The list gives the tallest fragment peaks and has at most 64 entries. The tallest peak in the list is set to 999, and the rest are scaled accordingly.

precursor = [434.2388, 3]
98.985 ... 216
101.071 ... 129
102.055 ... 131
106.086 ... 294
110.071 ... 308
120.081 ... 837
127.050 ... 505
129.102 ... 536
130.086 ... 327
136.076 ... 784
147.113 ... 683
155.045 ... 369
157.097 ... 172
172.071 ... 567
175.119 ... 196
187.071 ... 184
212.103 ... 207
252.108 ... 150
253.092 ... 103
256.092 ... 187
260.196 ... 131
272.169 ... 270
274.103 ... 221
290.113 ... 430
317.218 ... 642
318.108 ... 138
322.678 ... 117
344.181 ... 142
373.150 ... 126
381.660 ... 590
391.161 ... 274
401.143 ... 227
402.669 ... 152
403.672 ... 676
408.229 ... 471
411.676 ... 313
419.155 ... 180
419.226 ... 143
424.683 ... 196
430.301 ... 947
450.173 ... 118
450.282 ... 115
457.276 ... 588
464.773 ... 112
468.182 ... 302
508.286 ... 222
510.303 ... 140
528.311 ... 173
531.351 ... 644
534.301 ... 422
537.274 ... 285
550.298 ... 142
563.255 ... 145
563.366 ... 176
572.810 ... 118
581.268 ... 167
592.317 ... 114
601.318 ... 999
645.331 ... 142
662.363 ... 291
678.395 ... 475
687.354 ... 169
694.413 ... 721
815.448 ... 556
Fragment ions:
ion	m/z
y1	147.11
y3	450.28
y4	563.37
y5	678.40
y6	815.45
y6++	408.23
y7++	464.77
y8++	508.29
y9++	572.81
y10++	601.32
b2	157.10
y1-NH3	130.09
y10-H2O++	592.32
a2	129.10
GES-H2O internal	256.09
GES internal	274.10
Imm-E	102.06
Imm-H	110.07
Imm-F	120.08
Sequence: VGESIHDIFRK [99%]
Modified residues: none
Calculated monoisotopic mass: 1299.6935 Da
Precursor error: +0.8 ppm
Source protein: Ribonuclease J (rnj, A0ABM5LVU7)
Position in protein: 211-221
Protein's organism: Bacillus atrophaeus
Likely interfering peptide: GNYTLGIK [z=2] - b2 172.07, y2 260.20, y3 317.22, y4 430.30, y5 531.35, y6 694.41

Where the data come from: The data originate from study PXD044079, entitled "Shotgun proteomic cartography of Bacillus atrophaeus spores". Derived from Bacillus atrophaeus ATCC 9372. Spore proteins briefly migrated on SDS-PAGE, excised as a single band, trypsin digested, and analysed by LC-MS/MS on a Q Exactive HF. Cleaved with trypsin. The mass spectrometer used for acquisition was Q Exactive HF.